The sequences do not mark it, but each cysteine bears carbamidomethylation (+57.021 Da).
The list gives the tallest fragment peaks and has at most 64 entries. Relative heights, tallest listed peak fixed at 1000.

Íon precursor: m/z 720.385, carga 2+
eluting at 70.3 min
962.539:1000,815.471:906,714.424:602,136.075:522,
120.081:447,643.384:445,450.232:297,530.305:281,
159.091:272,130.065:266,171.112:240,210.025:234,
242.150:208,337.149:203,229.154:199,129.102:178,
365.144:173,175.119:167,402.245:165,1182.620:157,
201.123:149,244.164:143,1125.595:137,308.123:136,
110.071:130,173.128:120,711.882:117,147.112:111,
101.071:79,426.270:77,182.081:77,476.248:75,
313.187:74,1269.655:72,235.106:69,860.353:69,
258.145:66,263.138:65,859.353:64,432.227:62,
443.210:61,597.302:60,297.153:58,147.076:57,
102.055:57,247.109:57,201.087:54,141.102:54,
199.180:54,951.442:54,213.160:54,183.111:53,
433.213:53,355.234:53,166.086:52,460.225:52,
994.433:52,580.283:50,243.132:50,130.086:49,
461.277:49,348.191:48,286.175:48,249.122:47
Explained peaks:
* 175.119 = y1
* 402.245 = y3
* 530.305 = y4
* 643.384 = y5
* 714.424 = y6
* 815.471 = y7
* 962.539 = y8
* 1125.595 = y9
* 1182.620 = y10
* 1269.655 = y11
* 171.112 = b2
* 258.145 = b3
* 297.153 = b4-H2O
* 242.150 = int(IQ)
* 249.122 = int(FT)
* 286.175 = int(TAI)
* 308.123 = int(SGY)
* 313.187 = int(AIQ)
* 365.144 = int(GSGY)
* 101.071 = imm. Q
* 120.081 = imm. F
* 136.075 = imm. Y
Shortlist:
- LGSGYFTAIQNLR	0.99
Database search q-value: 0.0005 | Protein: Lactotransferrin (LTF, P02788) | Observed mass: 1438.755 Da | Peptide ends: one end was not made by the enzyme

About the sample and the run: Sample: Homo sapiens. Experimental condition: material: nasal mucosa tissue; clinical group: chronic rhinosinusitis. Cleavage enzyme: trypsin. Setup: Q Exactive HF, HCD.